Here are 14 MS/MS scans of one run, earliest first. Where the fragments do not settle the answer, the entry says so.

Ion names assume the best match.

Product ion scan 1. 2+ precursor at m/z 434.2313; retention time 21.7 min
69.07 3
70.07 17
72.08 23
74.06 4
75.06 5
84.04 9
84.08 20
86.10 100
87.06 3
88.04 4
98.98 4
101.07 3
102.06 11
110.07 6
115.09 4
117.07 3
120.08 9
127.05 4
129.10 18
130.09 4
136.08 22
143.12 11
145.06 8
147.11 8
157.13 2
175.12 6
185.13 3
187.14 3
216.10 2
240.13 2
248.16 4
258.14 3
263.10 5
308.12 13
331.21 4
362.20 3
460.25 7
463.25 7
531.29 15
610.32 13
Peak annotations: 147.11 is y1; 248.16 is y2; 362.20 is y3; 463.25 is y4; 610.32 is y5; 145.06 is b2; 258.14 is b3; 129.10 is y1-H2O; 130.09 is y1-NH3; 127.05 is b2-H2O; 240.13 is b3-H2O; 117.07 is a2; 216.10 is int(TN); 74.06 is imm T; 84.08 is imm K-NH3; 86.10 is imm L/I; 87.06 is imm N; 120.08 is imm F
Matches:
#1 SGIFTNTK (99%)
Modifications: none
Bond coverage: 6 of 7
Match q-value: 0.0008
Organism: Homo sapiens

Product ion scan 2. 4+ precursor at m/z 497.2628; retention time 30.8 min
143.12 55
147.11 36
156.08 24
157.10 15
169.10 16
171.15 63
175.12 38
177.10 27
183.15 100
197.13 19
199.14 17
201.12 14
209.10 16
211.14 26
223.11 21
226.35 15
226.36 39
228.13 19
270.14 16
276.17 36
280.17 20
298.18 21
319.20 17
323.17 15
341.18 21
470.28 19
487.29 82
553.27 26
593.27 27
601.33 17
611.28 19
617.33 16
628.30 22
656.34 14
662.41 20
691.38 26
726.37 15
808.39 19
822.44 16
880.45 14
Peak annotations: 147.11 is y1; 319.20 is y3; 487.29 is y5; 601.33 is y6; 611.28 is b5; 201.12 is y2-NH3; 593.27 is b5-H2O; 270.14 is int(PAT); 280.17 is int(PIS-H2O); 298.18 is int(PIS); 341.18 is int(PATA)
Matches:
#1 (cam)-HDTSLKPISVSYNPATAK (35%)

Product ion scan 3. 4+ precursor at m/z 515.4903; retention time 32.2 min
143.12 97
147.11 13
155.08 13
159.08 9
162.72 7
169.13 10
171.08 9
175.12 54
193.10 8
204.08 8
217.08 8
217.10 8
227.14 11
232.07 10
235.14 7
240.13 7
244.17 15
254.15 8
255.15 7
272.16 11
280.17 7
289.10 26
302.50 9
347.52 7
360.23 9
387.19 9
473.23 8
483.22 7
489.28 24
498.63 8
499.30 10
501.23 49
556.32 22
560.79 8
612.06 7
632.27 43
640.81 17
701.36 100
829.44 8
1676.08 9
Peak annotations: 175.12 is y1; 360.23 is y3; 489.28 is y4; 701.36 is y6; 560.79 is y10++; 640.81 is y11++; 272.16 is b2; 387.19 is b3; 501.23 is b4; 632.27 is b5; 254.15 is b2-H2O; 483.22 is b4-H2O; 143.12 is a1; 244.17 is a2; 473.23 is a4; 204.08 is int(C(cam)A-CO); 217.08 is int(TD); 232.07 is int(C(cam)A); 289.10 is int(C(cam)AG)
Matches:
#1 (cam)-ITDNMFC(cam)AGYKPDEGKR (75%)

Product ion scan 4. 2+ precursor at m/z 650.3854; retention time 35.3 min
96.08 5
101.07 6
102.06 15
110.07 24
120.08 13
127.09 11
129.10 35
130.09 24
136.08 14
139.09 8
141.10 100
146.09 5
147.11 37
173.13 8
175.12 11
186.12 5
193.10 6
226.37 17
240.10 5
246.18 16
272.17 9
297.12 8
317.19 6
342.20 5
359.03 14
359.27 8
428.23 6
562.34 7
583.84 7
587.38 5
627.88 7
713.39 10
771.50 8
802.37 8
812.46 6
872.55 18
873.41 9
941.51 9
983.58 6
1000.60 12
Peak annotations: 147.11 is y1; 359.27 is y3; 587.38 is y5; 713.39 is b6; 812.46 is b7; 941.51 is b8; 129.10 is y1-H2O; 130.09 is y1-NH3; 102.06 is imm E
Matches:
#1 KIREGQ(deam)VEVLK (70%)

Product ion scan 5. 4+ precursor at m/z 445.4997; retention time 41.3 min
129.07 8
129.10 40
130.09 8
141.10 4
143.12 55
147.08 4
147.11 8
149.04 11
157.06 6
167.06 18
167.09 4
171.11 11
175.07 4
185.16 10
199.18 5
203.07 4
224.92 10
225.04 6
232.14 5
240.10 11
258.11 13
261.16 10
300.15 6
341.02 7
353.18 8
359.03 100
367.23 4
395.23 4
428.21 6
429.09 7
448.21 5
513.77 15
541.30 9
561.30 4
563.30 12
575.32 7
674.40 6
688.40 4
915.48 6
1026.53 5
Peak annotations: 147.11 is y1; 261.16 is y2; 688.40 is y5; 1026.53 is y9; 513.77 is y9++; 563.30 is y10++; 171.11 is b2; 300.15 is b3; 428.21 is b4; 541.30 is b5; 129.10 is y1-H2O; 130.09 is y1-NH3; 143.12 is a2
Matches:
#1 GLEQLLVGGSHLK(cam)ENK (45%)
#2 GLEQLLVGGSHLKE(cam)NK (25%)
The doubt is over which residue is modified.

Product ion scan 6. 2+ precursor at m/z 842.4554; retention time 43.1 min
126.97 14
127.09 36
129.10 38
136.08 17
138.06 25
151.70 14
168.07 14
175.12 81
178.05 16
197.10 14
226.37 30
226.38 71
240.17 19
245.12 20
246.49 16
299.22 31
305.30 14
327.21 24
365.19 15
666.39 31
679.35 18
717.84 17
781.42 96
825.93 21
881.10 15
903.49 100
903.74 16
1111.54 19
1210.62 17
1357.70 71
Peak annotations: 175.12 is y1; 903.49 is y9; 1357.70 is y13; 679.35 is y13++; 327.21 is b2; 666.39 is b5; 781.42 is b6; 1111.54 is b10; 1210.62 is b11; 245.12 is y2-NH3; 299.22 is a2
Matches:
#1 (cam)-RIPIEDGSGEVVLSR (40%)

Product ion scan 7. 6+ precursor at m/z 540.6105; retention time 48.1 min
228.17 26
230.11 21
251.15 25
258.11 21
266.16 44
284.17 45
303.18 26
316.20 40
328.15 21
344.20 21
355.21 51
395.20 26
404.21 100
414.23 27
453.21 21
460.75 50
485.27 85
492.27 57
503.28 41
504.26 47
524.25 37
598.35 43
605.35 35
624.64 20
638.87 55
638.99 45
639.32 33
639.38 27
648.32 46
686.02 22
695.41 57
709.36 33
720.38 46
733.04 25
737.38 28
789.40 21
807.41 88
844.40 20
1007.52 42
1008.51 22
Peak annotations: no assignments
Matches: unidentified

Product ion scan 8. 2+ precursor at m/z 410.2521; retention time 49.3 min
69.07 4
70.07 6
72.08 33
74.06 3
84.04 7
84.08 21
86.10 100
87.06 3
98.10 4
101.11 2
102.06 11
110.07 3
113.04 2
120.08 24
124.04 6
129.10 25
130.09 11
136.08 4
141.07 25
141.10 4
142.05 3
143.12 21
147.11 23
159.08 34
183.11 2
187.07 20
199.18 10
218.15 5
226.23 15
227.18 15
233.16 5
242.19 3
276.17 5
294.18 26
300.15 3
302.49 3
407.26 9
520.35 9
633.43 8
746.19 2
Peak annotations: 147.11 is y1; 294.18 is y2; 407.26 is y3; 520.35 is y4; 633.43 is y5; 187.07 is b2; 300.15 is b3; 129.10 is y1-H2O; 130.09 is y1-NH3; 276.17 is y2-H2O; 159.08 is a2; 199.18 is int(IL-CO); 227.18 is int(IL); 84.04 is imm E-H2O; 84.08 is imm K-NH3; 86.10 is imm L/I; 101.11 is imm K; 102.06 is imm E; 120.08 is imm F
Matches:
#1 GEILIFK (98%)
Modifications: none
Bond coverage: 5 of 6
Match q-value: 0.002
Organism: Homo sapiens

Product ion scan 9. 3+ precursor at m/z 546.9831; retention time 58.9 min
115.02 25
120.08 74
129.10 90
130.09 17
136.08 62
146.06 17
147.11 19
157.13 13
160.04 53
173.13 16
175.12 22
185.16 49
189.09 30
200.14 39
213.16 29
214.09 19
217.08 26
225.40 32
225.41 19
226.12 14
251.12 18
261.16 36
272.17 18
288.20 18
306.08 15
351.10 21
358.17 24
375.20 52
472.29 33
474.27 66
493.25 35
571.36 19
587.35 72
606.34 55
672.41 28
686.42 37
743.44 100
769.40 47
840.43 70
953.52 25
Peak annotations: 147.11 is y1; 261.16 is y2; 375.20 is y3; 474.27 is y4; 587.35 is y5; 686.42 is y6; 493.25 is b4; 606.34 is b5; 769.40 is b6; 840.43 is b7; 953.52 is b8; 129.10 is y1-H2O; 130.09 is y1-NH3; 358.17 is y3-NH3; 200.14 is a2; 185.16 is int(LV-CO); 213.16 is int(LV); 136.08 is imm Y
Matches:
#1 (cam)-GLQHLYALVLVNNK (50%)
#2 GLQH(cam)LYALVLVNNK (20%)
The doubt is over which residue is modified.

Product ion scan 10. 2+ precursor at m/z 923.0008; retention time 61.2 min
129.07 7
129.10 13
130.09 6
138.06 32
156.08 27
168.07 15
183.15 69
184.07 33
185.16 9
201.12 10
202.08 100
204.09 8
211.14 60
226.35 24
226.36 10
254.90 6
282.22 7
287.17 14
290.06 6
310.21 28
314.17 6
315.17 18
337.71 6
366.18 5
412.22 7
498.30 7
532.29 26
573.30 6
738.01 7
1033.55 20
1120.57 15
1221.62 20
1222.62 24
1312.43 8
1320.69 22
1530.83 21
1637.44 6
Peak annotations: 532.29 is y4; 1033.55 is y8; 1120.57 is y9; 1221.62 is y10; 1320.69 is y11; 1530.83 is y13; 202.08 is b2; 315.17 is b3; 412.22 is b4; 129.10 is y1-H2O; 130.09 is y1-NH3; 184.07 is b2-H2O; 287.17 is a3; 183.15 is int(IP-CO); 201.12 is int(VT); 211.14 is int(IP); 310.21 is int(PIV); 1222.62 is y10 isotope
Matches:
#1 (cam)-SGIPIVTSPYQIHFTK (65%)

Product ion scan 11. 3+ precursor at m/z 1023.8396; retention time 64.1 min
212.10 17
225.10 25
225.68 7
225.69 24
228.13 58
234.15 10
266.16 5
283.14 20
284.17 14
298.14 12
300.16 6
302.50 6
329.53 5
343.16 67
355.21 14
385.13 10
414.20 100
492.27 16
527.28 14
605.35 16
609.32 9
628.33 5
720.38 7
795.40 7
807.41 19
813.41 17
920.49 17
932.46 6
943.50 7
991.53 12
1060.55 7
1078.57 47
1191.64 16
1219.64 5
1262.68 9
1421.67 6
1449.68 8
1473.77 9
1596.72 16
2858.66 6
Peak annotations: 284.17 is y2; 355.21 is y3; 492.27 is y4; 605.35 is y5; 720.38 is y6; 807.41 is y7; 920.49 is y8; 991.53 is y9; 1078.57 is y10; 1191.64 is y11; 1262.68 is y12; 1473.77 is y14; 1421.67 is y27++; 228.13 is b2; 343.16 is b3; 414.20 is b4; 527.28 is b5; 628.33 is b6; 813.41 is b8; 1219.64 is b12; 1449.68 is b14; 1596.72 is b15; 266.16 is y2-H2O; 1060.55 is y10-H2O; 795.40 is b8-H2O; 212.10 is int(PN); 283.14 is int(PNA); 300.16 is int(DAL)
Matches:
#1 (cam)-VADALTNAVAHVDDM(ox)PNALSALSDLHAHK (75%)

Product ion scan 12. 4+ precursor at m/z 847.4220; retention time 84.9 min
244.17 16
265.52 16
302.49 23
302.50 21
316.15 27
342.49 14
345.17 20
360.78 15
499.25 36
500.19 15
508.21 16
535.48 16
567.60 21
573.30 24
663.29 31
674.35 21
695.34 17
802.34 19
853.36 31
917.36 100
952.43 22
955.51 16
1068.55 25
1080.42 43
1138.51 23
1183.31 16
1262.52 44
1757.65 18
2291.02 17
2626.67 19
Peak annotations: 573.30 is y5; 674.35 is y6; 1068.55 is y9; 345.17 is b2; 802.34 is b6; 917.36 is b7; 1080.42 is b8; 1262.52 is b10-H2O
Matches:
#1 (cam)-RMPC(cam)AEDYLSVVLNQLC(cam)VLHEKTPVSDR (35%)

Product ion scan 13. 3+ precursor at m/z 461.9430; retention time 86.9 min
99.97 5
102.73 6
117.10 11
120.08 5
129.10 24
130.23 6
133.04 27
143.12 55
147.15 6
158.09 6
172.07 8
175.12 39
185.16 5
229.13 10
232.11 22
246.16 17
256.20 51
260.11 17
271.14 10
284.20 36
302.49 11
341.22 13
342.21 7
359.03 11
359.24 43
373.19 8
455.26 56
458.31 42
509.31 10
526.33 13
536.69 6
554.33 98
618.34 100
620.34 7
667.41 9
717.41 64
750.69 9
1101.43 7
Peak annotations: 175.12 is y1; 246.16 is y2; 359.24 is y3; 458.31 is y4; 618.34 is y5; 717.41 is y6; 284.20 is b2; 341.22 is b3; 455.26 is b4; 554.33 is b5; 667.41 is b6; 158.09 is y1-NH3; 229.13 is y2-NH3; 342.21 is y3-NH3; 143.12 is a1; 256.20 is a2; 526.33 is a5; 172.07 is int(GN); 232.11 is int(VC(cam)-CO); 260.11 is int(VC(cam)); 271.14 is int(GNV); 373.19 is int(LVC(cam)); 133.04 is imm C(cam)
Matches:
#1 (cam)-LLGNVLVC(cam)VLAR (75%)

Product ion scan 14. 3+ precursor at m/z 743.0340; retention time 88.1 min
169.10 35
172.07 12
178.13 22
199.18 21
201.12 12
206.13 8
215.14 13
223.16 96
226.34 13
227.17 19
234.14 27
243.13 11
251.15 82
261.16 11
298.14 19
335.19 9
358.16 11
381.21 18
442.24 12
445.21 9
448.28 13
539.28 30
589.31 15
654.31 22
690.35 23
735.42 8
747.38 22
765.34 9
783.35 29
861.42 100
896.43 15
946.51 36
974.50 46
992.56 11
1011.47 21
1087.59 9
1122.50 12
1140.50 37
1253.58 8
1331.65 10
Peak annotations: 234.14 is y2; 381.21 is y3; 539.28 is y5; 654.31 is y6; 783.35 is y7; 896.43 is y8; 1011.47 is y9; 1140.50 is y10; 1253.58 is y11; 442.24 is b3; 589.31 is b4; 690.35 is b5; 747.38 is b6; 861.42 is b7; 974.50 is b8; 1087.59 is b9; 1331.65 is b11; 765.34 is y7-H2O; 1122.50 is y10-H2O; 946.51 is a8; 172.07 is int(GN); 199.18 is int(LI-CO); 215.14 is int(IE-CO); 227.17 is int(LI); 243.13 is int(IE); 358.16 is int(IED)
Matches:
#1 (cam)-RLDFTGNLIEDIEDGTFSK (65%)
#2 RLD(cam)FTGNLIEDIEDGTFSK (5%)
The doubt is over which residue is modified.

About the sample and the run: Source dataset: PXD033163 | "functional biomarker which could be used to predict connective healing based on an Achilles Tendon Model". The specimen is from Homo sapiens. Tendon biopsies from patients with acute Achilles tendon rupture taken during surgical repair were profiled by label-free proteomics to find proteins prognostic of good versus poor 1-year patient-reported and functional outcome. The candidate eEF2 was then studied by gene silencing in fibroblasts. Sample details: material: Achilles tendon biopsy; clinical group: acute Achilles tendon rupture; method: C18 nanoLC, Q Exactive HF, data-dependent HCD. Cleavage enzyme: trypsin. The fragmentation method was HCD.